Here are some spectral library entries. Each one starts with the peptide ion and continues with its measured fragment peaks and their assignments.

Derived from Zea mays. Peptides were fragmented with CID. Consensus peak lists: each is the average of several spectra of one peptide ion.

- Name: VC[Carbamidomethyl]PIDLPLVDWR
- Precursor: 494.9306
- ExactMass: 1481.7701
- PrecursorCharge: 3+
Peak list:
785.420 <1.000> (y6)
688.367 <0.733> (y5)
575.284 <0.622> (y4)
361.190 <0.569> (y2)
698.344 <0.400> (b6)
476.218 <0.242> (y3)
585.260 <0.213> (b5)
486.193 <0.187> (C[Carbamidomethyl]PID internal)
599.273 <0.145>
470.233 <0.125> (b4)
393.210 <0.119> (y6²⁺)
670.347 <0.088> (y5-H2O)
243.074 <0.084>
1013.529 <0.076> (y8)
600.286 <0.065>
459.189 <0.064> (y3-NH3)
783.438 <0.062>
424.221 <0.056>
372.171 <0.054>
680.371 <0.053>
768.388 <0.051> (y6-NH3)
328.158 <0.051>
260.101 <0.050> (b2)
327.136 <0.050>
898.502 <0.048> (y7)
654.341 <0.047>
607.331 <0.045>
701.425 <0.045>
550.221 <0.045>
568.259 <0.045>
488.210 <0.039>
788.434 <0.039>
1126.618 <0.034> (y9)
691.379 <0.034>
425.235 <0.032> (PLVD internal)
468.180 <0.032>
587.258 <0.027>
729.412 <0.027>
299.144 <0.021>
440.246 <0.020>
Est. probability: 0.99

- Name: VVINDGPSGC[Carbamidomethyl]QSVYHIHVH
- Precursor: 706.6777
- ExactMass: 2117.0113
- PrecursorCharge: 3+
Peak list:
903.890 <1.000> (y16²⁺)
960.433 <0.959> (y17²⁺)
789.355 <0.750> (y14²⁺)
846.869 <0.558> (y15²⁺)
760.847 <0.463> (y13²⁺)
640.623 <0.389> (y17³⁺)
805.400 <0.226> (y6)
700.991 <0.165> (prec-NH3³⁺)
541.290 <0.164> (b5)
895.380 <0.158> (y16-NH3²⁺)
642.335 <0.143> (y5)
392.197 <0.139> (y3)
708.360 <0.137>
951.924 <0.134> (y17-NH3²⁺)
909.375 <0.132>
894.880 <0.122> (y16-H2O²⁺)
602.927 <0.119> (y16³⁺)
634.949 <0.111>
505.281 <0.107> (y4)
312.223 <0.104> (b3)
199.142 <0.103> (b2)
991.500 <0.101> (y8)
1010.470 <0.097>
673.980 <0.097>
712.321 <0.087> (y12²⁺)
343.155 <0.082> (IND internal)
965.917 <0.082>
667.968 <0.072>
598.313 <0.071> (b6)
700.664 <0.061> (prec-H2O³⁺)
Est. probability: 0.99